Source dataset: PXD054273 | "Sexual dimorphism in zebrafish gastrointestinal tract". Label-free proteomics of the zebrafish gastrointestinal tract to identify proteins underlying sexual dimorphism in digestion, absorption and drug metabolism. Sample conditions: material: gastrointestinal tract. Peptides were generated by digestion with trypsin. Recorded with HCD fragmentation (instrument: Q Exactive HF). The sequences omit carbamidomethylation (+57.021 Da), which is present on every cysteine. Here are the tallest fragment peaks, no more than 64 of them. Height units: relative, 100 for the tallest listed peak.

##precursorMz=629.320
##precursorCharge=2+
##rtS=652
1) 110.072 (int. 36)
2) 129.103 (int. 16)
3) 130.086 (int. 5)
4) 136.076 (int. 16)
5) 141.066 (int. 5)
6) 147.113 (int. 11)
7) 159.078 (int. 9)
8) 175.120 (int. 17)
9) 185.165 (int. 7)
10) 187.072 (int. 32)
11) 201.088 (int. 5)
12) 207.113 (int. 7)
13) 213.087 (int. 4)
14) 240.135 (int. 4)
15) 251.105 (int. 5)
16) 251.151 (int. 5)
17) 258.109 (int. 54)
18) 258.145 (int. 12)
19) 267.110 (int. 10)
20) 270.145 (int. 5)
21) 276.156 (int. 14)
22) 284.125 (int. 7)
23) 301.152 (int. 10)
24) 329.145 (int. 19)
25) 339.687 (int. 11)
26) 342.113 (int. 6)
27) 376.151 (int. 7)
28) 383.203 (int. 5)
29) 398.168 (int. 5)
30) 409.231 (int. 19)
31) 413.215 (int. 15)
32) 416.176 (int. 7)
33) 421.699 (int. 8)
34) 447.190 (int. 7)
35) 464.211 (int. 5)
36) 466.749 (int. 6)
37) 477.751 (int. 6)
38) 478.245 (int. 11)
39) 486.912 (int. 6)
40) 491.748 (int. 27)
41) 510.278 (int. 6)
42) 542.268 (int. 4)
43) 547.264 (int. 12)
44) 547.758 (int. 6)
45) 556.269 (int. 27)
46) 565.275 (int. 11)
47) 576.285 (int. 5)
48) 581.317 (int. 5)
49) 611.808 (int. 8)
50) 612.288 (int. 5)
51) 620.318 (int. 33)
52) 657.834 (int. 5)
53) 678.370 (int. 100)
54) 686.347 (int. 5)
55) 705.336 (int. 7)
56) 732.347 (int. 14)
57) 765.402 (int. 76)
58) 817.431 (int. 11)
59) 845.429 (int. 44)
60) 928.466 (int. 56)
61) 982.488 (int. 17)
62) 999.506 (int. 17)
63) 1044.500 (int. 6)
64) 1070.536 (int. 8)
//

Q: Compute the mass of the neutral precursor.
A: Result 1256.625 Da; calc: (m/z − 1.00728) × 2.

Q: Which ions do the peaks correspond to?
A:
110.072  H immonium
129.103  y1-H2O
130.086  y1-NH3
147.113  y1
258.145  y2-H2O
276.156  y2
413.215  y3
491.748  b8++
547.264  b4
547.758  b9-NH3++
556.269  b9++
620.318  parent-H2O++
732.347  b6
817.431  a7
845.429  b7
982.488  b8

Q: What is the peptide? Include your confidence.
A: {"QRFDNALHEK": 0.99}

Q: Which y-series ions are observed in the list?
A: y1, y2 and y3.

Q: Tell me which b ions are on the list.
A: b4, b6, b7, b8 and b9.